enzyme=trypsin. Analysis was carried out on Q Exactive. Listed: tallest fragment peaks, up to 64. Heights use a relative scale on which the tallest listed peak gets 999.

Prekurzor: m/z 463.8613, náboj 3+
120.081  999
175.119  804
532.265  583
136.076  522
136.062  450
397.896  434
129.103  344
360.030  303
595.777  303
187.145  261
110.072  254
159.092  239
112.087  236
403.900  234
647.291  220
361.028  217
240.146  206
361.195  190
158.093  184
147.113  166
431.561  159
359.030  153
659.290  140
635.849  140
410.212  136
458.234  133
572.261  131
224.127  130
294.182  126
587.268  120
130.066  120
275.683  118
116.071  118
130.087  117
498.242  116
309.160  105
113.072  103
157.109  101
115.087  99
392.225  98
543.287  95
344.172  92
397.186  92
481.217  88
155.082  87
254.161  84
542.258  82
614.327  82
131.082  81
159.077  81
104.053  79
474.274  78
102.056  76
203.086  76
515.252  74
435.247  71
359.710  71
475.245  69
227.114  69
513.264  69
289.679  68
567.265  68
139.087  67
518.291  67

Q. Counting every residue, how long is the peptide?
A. 11 amino acid residues.

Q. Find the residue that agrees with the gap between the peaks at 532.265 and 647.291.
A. Taking the difference yields 115.026, in agreement with aspartate (D), residue mass 115.027.

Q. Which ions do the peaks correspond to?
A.
  175.119 y1
  361.195 y2
  475.245 y3
  532.265 y4
  647.291 y5
  159.077 b2
  157.109 y1-H2O
  158.093 y1-NH3
  344.172 y2-NH3
  567.265 y9-H3PO4^2
  595.777 y10-H3PO4^2
  498.242 b5-H3PO4
  131.082 a2
  112.087 imm. R-NH3
  120.081 imm. F
  159.092 imm. W

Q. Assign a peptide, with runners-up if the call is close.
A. TGS[Phospho]RNFDGNWR
Certainty: 99%

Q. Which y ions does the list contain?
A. y1, y2, y3, y4 and y5.